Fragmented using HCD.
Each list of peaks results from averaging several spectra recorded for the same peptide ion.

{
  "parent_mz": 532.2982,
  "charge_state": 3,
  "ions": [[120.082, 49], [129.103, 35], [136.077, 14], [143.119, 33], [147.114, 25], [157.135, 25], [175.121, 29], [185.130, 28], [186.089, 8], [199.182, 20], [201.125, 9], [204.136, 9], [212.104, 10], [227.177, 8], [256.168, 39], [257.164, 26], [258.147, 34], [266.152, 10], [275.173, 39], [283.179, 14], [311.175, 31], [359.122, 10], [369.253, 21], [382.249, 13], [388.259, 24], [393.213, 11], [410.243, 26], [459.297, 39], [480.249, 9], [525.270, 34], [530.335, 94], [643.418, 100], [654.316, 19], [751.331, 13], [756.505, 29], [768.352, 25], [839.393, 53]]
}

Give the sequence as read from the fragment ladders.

At charge 3+, a precursor m/z of 532.2982 gives a neutral mass of 1593.873 Da.

y ladder (C-terminus first), start = water + proton (19.018):
y1 147.114: +128.096 = K
y2 275.173: +128.059 = Q
y3 388.259: +113.086 = L/I
y4 459.297: +71.038 = A
y5 530.335: +71.038 = A
y6 643.418: +113.083 = L/I
y7 756.505: +113.087 = L/I
End of the y ladder to MH+: 838.38 = residues left unassigned

b ladder, starting at 1.007 for a proton, read from the N-terminus:
b2 212.104: +211.097 = perhaps N + P (order unknown)
b3 311.175: +99.071 = V
b4 410.243: +99.068 = V
b5 525.270: +115.027 = D
b6 654.316: +129.046 = E
b7 768.352: +114.036 = N
b8 839.393: +71.041 = A

What the steps support is (211.097 Da)VVDENALLAALQK; they leave the rest open. I and L are not distinguished.

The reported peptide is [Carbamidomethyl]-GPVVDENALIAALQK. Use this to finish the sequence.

- [Carbamidomethyl]-GP: calculated 211.096, observed 211.097
Peptide mass: 1593.873 Da (calculated).

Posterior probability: 0.99
Peak labels: 147.114 y1, 275.173 y2, 388.259 y3, 459.297 y4, 530.335 y5, 643.418 y6, 756.505 y7, 212.104 b2, 311.175 b3, 410.243 b4, 525.270 b5, 654.316 b6, 768.352 b7, 839.393 b8, 129.103 y1-H2O, 257.164 y2-H2O, 258.147 y2-NH3, 751.331 b7-NH3, 283.179 a3, 382.249 a4, 157.135 internal-AL-CO, 185.130 internal-AL, 186.089 internal-NA, 199.182 internal-LI-CO, 227.177 internal-LI, 256.168 internal-IAA, 359.122 internal-DEN, 369.253 internal-ALIA